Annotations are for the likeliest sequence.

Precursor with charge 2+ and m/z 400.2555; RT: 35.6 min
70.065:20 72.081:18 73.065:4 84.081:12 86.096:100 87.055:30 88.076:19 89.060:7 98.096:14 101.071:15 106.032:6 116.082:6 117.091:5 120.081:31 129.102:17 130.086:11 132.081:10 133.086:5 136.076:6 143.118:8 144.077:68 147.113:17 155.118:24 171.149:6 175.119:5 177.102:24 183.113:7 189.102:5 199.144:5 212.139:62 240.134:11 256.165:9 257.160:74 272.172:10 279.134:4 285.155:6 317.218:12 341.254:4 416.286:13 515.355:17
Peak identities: L/I immonium 86.10 | a2 257.16 | a1 144.08 | N immonium 87.06 | V immonium 72.08 | y5 515.36 | y1 147.11 | y1-H2O 129.10 | y4 416.29 | y3 317.22 | K-NH3 immonium 84.08 | y1-NH3 130.09 | int. VV-CO 171.15 | b2 285.16 | int. VV 199.14
Proposed peptide: [Carbamidomethyl]-NLVVIGK, 60%; alternatively another sequence or form, 40%
Measured neutral mass: 798.496 Da

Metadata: The sample: genotype: wild type. The peptides result from digestion with trypsin. Spectra were acquired by HCD fragmentation.